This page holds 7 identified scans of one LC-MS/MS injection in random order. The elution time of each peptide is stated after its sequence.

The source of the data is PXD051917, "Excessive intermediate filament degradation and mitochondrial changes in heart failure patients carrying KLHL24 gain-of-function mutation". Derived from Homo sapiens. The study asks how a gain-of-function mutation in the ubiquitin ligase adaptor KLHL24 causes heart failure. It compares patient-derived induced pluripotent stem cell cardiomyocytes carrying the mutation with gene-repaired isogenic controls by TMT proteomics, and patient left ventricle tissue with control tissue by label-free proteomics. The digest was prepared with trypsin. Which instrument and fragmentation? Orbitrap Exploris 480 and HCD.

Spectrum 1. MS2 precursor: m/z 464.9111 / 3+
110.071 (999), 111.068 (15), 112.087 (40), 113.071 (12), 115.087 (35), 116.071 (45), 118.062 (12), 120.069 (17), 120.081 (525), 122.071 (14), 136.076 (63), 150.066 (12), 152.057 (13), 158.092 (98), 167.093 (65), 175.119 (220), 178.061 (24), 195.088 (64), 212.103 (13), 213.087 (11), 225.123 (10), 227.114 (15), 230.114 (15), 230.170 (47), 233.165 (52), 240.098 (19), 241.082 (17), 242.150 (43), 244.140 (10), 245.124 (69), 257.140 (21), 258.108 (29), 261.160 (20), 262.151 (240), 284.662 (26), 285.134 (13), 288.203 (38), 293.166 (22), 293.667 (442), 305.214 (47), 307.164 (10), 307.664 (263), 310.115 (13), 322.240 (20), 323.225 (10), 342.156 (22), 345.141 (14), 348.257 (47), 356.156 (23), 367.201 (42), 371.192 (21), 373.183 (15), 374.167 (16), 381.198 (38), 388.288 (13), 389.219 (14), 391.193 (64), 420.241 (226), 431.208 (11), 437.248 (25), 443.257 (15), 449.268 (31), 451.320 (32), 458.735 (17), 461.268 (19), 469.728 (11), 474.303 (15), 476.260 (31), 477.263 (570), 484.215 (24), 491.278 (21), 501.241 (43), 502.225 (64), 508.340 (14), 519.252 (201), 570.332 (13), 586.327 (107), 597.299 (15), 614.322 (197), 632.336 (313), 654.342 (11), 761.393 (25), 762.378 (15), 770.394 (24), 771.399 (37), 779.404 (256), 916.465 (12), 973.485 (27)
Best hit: [+304.2071]-DGHFLQESR [very high]
Fragment ions: 175.119 -> y1; 262.151 -> y2; 391.193 -> y3; 519.252 -> y4; 632.336 -> y5; 779.404 -> y6; 916.465 -> y7; 458.735 -> y7++; 973.485 -> y8; 420.241 -> b1; 477.263 -> b2; 614.322 -> b3; 307.664 -> b3++; 761.393 -> b4; 381.198 -> b4++; 158.092 -> y1-NH3; 244.140 -> y2-H2O; 245.124 -> y2-NH3; 373.183 -> y3-H2O; 374.167 -> y3-NH3; 501.241 -> y4-H2O; 502.225 -> y4-NH3; 762.378 -> y6-NH3; 449.268 -> a2; 586.327 -> a3; 167.093 -> internal GH-CO; 195.088 -> internal GH; 230.114 -> internal QE-CO; 233.165 -> internal FL-CO; 240.098 -> internal QE-H2O; 242.150 -> internal LQ; 257.140 -> internal HF-CO; 258.108 -> internal QE; 261.160 -> internal FL; 285.134 -> internal HF; 342.156 -> internal GHF; 345.141 -> internal QES; 371.192 -> internal LQE; 389.219 -> internal FLQ; 110.071 -> H immonium; 112.087 -> R-NH3 immonium; 120.081 -> F immonium; 305.214 -> cleaved tag
Recorded at 59.2 min

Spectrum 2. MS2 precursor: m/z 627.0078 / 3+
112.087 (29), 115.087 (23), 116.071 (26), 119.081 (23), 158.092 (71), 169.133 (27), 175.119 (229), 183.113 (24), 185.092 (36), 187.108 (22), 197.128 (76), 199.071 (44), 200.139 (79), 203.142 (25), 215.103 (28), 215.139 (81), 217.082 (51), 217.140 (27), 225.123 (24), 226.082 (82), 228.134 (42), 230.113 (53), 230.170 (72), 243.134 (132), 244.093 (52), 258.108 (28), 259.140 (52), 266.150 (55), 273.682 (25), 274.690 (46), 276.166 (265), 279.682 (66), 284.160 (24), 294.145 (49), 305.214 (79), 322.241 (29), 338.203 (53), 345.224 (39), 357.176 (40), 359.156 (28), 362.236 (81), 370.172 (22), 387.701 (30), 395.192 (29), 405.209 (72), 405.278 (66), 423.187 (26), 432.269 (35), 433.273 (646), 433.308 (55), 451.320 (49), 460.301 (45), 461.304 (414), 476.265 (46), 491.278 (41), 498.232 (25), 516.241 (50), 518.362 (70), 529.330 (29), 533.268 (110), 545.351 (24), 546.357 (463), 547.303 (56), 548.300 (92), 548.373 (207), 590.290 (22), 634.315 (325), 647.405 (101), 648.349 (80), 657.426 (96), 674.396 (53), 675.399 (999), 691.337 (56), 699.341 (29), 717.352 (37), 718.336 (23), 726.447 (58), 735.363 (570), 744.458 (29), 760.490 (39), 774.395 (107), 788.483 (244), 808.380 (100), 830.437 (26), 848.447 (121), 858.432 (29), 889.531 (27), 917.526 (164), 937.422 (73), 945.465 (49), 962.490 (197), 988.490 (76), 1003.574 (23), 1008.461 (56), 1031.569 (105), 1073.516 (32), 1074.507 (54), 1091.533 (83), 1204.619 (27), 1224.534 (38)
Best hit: [+304.2071]-QLELENLTTQETR [very high]
Fragment ions: 175.119 -> y1; 276.166 -> y2; 405.209 -> y3; 533.268 -> y4; 634.315 -> y5; 735.363 -> y6; 848.447 -> y7; 962.490 -> y8; 1091.533 -> y9; 1204.619 -> y10; 433.273 -> b1; 546.357 -> b2; 675.399 -> b3; 788.483 -> b4; 917.526 -> b5; 1031.569 -> b6; 158.092 -> y1-NH3; 259.140 -> y2-NH3; 516.241 -> y4-NH3; 717.352 -> y6-H2O; 718.336 -> y6-NH3; 830.437 -> y7-H2O; 945.465 -> y8-NH3; 1073.516 -> y9-H2O; 1074.507 -> y9-NH3; 529.330 -> b2-NH3; 405.278 -> a1; 518.362 -> a2; 647.405 -> a3; 760.490 -> a4; 889.531 -> a5; 1003.574 -> a6; 197.128 -> internal LT-H2O; 200.139 -> internal NL-CO; 215.139 -> internal LT; 225.123 -> internal LE-H2O; 226.082 -> internal EN-H2O; 228.134 -> internal NL; 230.113 -> internal TQ; 243.134 -> internal LE; 244.093 -> internal EN; 258.108 -> internal QE; 357.176 -> internal LEN; 359.156 -> internal TQE; 112.087 -> R-NH3 immonium; 305.214 -> cleaved tag
Another precursor seems to contribute: [+304.2071]-GVPVSEAEC[+57.0215]TAMGLR, charge 3, m/z 627.66; its peaks: 345.224 -> y3; 461.304 -> b2; 476.265 -> y4; 547.303 -> y5; 648.349 -> y6; 657.426 -> b4; 744.458 -> b5; 808.380 -> y7; 937.422 -> y8; 1008.461 -> y9; 1224.534 -> y11
Recorded at 91.4 min

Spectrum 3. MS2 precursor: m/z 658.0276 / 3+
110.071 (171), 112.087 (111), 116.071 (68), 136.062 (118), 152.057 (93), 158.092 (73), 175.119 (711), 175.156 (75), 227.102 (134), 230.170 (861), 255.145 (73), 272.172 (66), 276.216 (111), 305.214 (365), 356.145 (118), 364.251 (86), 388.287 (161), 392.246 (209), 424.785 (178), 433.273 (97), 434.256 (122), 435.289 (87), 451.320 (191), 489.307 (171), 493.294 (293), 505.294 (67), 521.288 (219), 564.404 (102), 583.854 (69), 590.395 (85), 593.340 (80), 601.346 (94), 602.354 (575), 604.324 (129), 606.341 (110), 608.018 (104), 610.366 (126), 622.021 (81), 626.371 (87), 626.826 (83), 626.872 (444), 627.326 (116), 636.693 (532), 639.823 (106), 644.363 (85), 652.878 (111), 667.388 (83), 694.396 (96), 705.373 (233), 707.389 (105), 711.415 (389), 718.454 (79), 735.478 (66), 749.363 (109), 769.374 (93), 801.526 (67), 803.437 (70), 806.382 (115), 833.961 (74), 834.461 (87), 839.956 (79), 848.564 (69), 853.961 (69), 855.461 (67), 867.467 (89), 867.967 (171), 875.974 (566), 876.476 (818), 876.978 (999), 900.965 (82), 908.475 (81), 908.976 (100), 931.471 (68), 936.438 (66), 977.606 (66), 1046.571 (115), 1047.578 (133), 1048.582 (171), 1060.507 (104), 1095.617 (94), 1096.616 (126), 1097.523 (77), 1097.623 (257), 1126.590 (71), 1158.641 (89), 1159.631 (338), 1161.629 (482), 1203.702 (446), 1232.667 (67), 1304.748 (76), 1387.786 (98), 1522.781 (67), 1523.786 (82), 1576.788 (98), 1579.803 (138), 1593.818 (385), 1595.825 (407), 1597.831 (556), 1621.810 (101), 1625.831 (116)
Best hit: [+304.2071]-SEM[+15.9949]TPEELQK[+304.2071]R [very high]
Fragment ions: 175.119 -> y1; 735.478 -> y3; 848.564 -> y4; 424.785 -> y4++; 977.606 -> y5; 489.307 -> y5++; 1203.702 -> y7; 602.354 -> y7++; 1304.748 -> y8; 652.878 -> y8++; 392.246 -> b1; 521.288 -> b2; 769.374 -> b4; 158.092 -> y1-NH3; 590.395 -> y2-NH3; 718.454 -> y3-NH3; 644.363 -> y8-NH3++; 1387.786 -> y9-CH4SO; 604.324 -> b3-CH4SO; 705.373 -> b4-CH4SO; 931.471 -> b6-CH4SO; 1060.507 -> b7-CH4SO; 364.251 -> a1; 493.294 -> a2; 636.693 -> precursor-CH4SO+++; 356.145 -> internal PEE; 112.087 -> R-NH3 immonium; 305.214 -> cleaved tag
Recorded at 62.7 min

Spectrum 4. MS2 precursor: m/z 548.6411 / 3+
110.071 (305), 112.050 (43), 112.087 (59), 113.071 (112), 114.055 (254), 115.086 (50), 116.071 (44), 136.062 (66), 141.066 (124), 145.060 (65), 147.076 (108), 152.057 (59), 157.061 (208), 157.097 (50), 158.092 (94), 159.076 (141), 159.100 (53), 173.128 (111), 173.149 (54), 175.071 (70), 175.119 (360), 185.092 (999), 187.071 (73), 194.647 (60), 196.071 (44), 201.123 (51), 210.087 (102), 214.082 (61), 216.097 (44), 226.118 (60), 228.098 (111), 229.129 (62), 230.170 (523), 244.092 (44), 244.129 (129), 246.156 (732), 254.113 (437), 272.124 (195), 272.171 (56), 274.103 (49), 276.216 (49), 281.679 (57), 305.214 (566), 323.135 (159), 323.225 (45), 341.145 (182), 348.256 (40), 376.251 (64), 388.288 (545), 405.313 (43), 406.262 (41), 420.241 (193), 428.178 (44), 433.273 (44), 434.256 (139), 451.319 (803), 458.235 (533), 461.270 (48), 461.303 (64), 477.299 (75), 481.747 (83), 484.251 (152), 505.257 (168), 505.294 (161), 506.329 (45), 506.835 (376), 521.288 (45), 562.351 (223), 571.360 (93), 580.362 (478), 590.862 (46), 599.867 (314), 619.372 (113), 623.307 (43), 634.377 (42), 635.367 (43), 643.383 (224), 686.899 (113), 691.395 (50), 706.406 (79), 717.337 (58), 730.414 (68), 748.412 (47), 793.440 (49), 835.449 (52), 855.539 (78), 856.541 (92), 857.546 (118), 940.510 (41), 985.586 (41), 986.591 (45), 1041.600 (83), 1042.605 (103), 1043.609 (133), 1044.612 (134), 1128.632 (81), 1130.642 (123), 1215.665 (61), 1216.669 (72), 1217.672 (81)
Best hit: [+42.0106]-AASSSGEK[+304.2071]EK[+304.2071] [very high]
Fragment ions: 451.319 -> y1; 580.362 -> y2; 506.835 -> y3++; 571.360 -> y4++; 599.867 -> y5++; 643.383 -> y6++; 686.899 -> y7++; 730.414 -> y8++; 114.055 -> b1; 185.092 -> b2; 272.124 -> b3; 562.351 -> y2-H2O; 281.679 -> y2-H2O++; 590.862 -> y5-H2O++; 634.377 -> y6-H2O++; 254.113 -> b3-H2O; 341.145 -> b4-H2O; 428.178 -> b5-H2O; 157.097 -> a2; 244.129 -> a3; 274.103 -> internal SGE; 619.372 -> internal GEK[+304.2071]; 691.395 -> internal EK[+304.2071]E; 706.406 -> internal SGEK[+304.2071]; 748.412 -> internal GEK[+304.2071]E; 305.214 -> cleaved tag
Recorded at 53.5 min

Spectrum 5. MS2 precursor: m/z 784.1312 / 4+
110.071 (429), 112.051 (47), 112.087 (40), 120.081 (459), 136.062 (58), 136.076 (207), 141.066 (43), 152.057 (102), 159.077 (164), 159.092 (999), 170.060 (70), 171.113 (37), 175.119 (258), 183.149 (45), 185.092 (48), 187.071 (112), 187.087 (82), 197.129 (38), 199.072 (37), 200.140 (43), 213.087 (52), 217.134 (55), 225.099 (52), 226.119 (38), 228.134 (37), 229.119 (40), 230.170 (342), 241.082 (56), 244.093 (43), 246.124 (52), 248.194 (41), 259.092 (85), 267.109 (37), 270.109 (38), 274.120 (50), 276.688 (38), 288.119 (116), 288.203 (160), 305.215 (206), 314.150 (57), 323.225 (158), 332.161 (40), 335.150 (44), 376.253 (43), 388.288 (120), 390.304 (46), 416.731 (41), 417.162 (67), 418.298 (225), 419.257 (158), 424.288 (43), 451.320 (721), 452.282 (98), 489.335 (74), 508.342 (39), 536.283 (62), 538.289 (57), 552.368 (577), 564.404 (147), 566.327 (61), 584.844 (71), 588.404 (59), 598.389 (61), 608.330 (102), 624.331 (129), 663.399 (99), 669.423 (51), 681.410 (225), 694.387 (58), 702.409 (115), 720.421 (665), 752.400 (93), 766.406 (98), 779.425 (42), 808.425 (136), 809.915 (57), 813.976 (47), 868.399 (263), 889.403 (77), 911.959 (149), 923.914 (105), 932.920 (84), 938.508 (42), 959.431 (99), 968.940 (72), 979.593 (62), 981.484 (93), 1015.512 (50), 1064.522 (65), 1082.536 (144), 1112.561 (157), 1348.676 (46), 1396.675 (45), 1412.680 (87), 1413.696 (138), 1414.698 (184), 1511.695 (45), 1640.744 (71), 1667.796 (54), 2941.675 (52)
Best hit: [+304.2071]-FGDEDLTWQDEHSAPFSWETK[+304.2071] [very high]
Fragment ions: 451.320 -> y1; 552.368 -> y2; 276.688 -> y2++; 681.410 -> y3; 452.282 -> b1; 624.331 -> b3; 868.399 -> b5; 981.484 -> b6; 1082.536 -> b7; 1396.675 -> b9; 1511.695 -> b10; 1640.744 -> b11; 889.403 -> b12++; 932.920 -> b13++; 663.399 -> y3-H2O; 1064.522 -> b7-H2O; 923.914 -> b13-H2O++; 959.431 -> b14-H2O++; 424.288 -> a1; 141.066 -> internal SA-H2O; 159.077 -> internal SA; 225.099 -> internal HS; 229.119 -> internal DL; 244.093 -> internal QD; 246.124 -> internal SW-CO; 267.109 -> internal EH; 274.120 -> internal SW; 314.150 -> internal PFS-H2O; 332.161 -> internal PFS; 110.071 -> H immonium; 120.081 -> F immonium; 159.092 -> W immonium; 305.215 -> cleaved tag
Recorded at 113.0 min

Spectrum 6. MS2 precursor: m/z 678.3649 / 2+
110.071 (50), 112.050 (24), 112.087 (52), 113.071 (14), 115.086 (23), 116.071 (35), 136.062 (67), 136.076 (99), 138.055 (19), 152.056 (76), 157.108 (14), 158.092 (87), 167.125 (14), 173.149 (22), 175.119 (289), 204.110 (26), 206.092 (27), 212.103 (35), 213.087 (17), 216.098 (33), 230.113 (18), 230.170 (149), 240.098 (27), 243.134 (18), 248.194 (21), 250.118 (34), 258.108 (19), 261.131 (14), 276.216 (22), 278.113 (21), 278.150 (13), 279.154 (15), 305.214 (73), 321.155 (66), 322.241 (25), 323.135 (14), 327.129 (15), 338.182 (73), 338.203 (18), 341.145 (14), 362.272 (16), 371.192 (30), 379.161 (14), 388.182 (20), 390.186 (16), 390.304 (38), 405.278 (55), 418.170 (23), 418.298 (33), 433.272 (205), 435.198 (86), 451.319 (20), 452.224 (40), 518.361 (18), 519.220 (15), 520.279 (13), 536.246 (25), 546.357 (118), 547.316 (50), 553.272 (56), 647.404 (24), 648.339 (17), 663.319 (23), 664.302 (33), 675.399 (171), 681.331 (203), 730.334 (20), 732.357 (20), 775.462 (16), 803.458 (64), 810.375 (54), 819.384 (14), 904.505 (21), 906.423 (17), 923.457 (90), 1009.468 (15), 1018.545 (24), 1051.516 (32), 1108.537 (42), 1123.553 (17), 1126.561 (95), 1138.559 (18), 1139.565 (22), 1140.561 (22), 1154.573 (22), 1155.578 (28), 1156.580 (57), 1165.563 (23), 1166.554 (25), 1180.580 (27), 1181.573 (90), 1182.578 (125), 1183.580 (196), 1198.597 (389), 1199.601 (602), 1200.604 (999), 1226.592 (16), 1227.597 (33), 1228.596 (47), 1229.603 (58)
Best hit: [+304.2071]-QLEQTNYR [very high]
Fragment ions: 175.119 -> y1; 338.182 -> y2; 452.224 -> y3; 553.272 -> y4; 681.331 -> y5; 810.375 -> y6; 923.457 -> y7; 433.272 -> b1; 546.357 -> b2; 675.399 -> b3; 803.458 -> b4; 904.505 -> b5; 1018.545 -> b6; 157.108 -> y1-H2O; 158.092 -> y1-NH3; 321.155 -> y2-NH3; 435.198 -> y3-NH3; 536.246 -> y4-NH3; 663.319 -> y5-H2O; 664.302 -> y5-NH3; 906.423 -> y7-NH3; 405.278 -> a1; 518.361 -> a2; 647.404 -> a3; 775.462 -> a4; 371.192 -> internal LEQ; 379.161 -> internal TNY; 112.087 -> R-NH3 immonium; 136.076 -> Y immonium; 305.214 -> cleaved tag
Recorded at 57.1 min

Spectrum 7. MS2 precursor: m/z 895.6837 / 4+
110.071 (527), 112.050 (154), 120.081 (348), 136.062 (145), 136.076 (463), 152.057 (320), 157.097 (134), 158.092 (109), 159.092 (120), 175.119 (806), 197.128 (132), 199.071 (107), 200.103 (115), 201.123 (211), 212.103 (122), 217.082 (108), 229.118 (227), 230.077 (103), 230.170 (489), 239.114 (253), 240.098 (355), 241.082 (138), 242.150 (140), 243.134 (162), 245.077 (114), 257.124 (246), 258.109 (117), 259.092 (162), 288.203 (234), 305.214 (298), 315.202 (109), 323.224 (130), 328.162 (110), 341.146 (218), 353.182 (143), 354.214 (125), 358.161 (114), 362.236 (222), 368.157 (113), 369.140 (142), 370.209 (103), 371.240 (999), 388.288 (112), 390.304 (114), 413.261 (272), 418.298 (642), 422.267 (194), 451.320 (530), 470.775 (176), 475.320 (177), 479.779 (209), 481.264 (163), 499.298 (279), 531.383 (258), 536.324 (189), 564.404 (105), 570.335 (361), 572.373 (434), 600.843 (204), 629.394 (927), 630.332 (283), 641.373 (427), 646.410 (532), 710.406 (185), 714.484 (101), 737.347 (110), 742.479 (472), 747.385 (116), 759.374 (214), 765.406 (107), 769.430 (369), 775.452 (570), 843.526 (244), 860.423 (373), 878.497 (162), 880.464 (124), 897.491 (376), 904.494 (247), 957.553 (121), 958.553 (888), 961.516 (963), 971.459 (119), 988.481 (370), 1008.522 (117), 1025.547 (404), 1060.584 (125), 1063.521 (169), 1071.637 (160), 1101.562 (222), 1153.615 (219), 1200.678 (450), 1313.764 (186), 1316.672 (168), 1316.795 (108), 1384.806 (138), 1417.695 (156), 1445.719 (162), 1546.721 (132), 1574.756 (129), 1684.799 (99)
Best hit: [+304.2071]-IIDEEGVESINDMFHENAMLQTENNNLR [very high]
Fragment ions: 175.119 -> y1; 288.203 -> y2; 630.332 -> y5; 759.374 -> y6; 860.423 -> y7; 988.481 -> y8; 1101.562 -> y9; 1417.695 -> y12; 1546.721 -> y13; 418.298 -> b1; 531.383 -> b2; 646.410 -> b3; 775.452 -> b4; 904.494 -> b5; 961.516 -> b6; 1060.584 -> b7; 158.092 -> y1-NH3; 971.459 -> y8-NH3; 390.304 -> a1; 358.161 -> internal IDE; 110.071 -> H immonium; 120.081 -> F immonium; 305.214 -> cleaved tag
Recorded at 123.3 min